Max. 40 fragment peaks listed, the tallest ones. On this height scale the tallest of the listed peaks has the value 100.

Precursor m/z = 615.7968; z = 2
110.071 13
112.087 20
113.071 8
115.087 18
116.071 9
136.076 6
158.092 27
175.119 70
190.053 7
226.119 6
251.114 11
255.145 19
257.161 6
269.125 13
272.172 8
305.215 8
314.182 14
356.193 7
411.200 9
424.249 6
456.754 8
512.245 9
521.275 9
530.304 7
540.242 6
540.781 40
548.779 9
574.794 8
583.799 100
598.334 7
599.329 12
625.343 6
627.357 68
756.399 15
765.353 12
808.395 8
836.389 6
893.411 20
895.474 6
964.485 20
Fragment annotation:
- 175.119: y1+
- 530.304: y6+
- 627.357: y7+
- 314.182: y7++
- 756.399: y8+
- 456.754: y9++
- 521.275: y10++
- 190.053: b1+
- 158.092: y1-NH3+
- 257.161: y2-NH3+
- 895.474: y9-NH3+
- 411.200: b3-CH4SO+
- 540.242: b4-CH4SO+
- 765.353: b7-CH4SO+
- 836.389: b8-CH4SO+
- 893.411: b9-CH4SO+
- 583.799: precursor-CH4SO++
- 226.119: internal PGA
- 512.245: internal EREP
- 112.087: immonium R-NH3
Hits: {"[Acetyl]-M[Oxidation]EREPGAAGVR": "99%"}
Elemental formula: C49H83N17O18S; Calculated monoisotopic mass: 1229.5823 Da; Matched intensity: 65%; Bonds covered: 6 of 10; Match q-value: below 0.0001; From protein: Nucleolar complex protein 4 homolog (NOC4L, Q9BVI4); Protein positions: 1-11; Protein's organism: Homo sapiens; Order not fixed by the main ion series: G6-V10

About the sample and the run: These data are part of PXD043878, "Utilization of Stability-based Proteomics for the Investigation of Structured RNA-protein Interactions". Origin (species): Homo sapiens. The protease here was trypsin. Fragmentation was carried out by HCD, with Orbitrap Exploris 480 as the instrument.